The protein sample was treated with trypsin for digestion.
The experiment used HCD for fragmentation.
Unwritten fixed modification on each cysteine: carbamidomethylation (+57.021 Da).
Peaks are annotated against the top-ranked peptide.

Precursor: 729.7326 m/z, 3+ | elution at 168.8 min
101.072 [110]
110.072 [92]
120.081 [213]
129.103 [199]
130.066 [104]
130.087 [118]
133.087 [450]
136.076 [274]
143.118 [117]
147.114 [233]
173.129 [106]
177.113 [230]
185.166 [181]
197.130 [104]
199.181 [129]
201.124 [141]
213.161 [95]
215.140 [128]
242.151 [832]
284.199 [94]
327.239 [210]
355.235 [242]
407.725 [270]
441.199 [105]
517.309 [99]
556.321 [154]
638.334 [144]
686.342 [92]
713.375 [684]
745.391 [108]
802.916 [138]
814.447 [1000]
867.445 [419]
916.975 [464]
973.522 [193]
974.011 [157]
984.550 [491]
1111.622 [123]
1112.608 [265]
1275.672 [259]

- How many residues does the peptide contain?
  Peptide length = 20 residues.

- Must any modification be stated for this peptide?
  The answer is no.

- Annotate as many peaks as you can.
  147.114 [y1+] | 517.309 [y4+] | 814.447 [y7+] | 407.725 [y7++] | 984.550 [y9+] | 1112.608 [y10+] | 1275.672 [y11+] | 638.334 [y11++] | 802.916 [y14++] | 867.445 [y15++] | 916.975 [y16++] | 973.522 [y17++] | 242.151 [b3+] | 355.235 [b4+] | 129.103 [y1-H2O+] | 130.087 [y1-NH3+] | 101.072 [a2+] | 327.239 [a4+] | 185.166 [internal LV-CO] | 197.130 [internal TL-H2O] | 213.161 [internal LV] | 215.140 [internal TL] | 284.199 [internal GLL] | 136.076 [imm. Y]

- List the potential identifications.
  1) AGLLVEDTLYQGLPAEVRDK: 99%

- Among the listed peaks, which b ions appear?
  b3 and b4.